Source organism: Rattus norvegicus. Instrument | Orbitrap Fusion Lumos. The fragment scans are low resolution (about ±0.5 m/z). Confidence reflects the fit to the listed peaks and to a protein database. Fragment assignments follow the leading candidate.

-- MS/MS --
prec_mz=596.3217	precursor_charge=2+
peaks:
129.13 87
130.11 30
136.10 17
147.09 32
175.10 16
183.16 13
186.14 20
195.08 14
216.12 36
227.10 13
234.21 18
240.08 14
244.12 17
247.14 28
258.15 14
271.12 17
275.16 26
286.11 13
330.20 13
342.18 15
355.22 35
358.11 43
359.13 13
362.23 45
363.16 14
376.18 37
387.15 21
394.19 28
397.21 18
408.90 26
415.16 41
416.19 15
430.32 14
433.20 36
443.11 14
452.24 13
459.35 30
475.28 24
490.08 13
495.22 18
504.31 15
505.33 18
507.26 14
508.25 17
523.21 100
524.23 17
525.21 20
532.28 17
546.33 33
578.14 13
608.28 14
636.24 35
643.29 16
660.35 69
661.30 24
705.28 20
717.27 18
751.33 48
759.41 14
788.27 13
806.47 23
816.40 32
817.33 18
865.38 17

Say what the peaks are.
147.09 -> y(1)+ +K, 362.23 -> y(3)+ +SK, 475.28 -> y(4)+ +I, 546.33 -> y(5)+ +A, 660.35 -> y(6)+ +N, 759.41 -> y(7)+ +V, 816.40 -> y(8)+ +G, 408.90 -> y(8)++, 459.35 -> y(9)++ +T, 376.18 -> b(3)+ +(-17.03)-QYT, 433.20 -> b(4)+ +G, 532.28 -> b(5)+ +V, 717.27 -> b(7)+ +NA, 523.21 -> b(10)++ +ISK, 129.13 -> y(1)-H2O+, 358.11 -> b(3)-H2O+, 415.16 -> b(4)-H2O+, 247.14 -> a(2)+, 258.15 -> b(2)-NH3+ or y(2)-NH3+, 275.16 -> y(2)+ or b(2)+, 136.10 -> imm. Y, 363.16 -> y(3)+ 13C, 661.30 -> y(6)+ 13C, 817.33 -> y(8)+ 13C

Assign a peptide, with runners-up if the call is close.
(-17.03)-QYTGVNAISKK
ID confidence: near certain, 98%
Other candidates: none found

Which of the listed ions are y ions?
y1, y3, y4, y5, y6, y7, y8 and y9.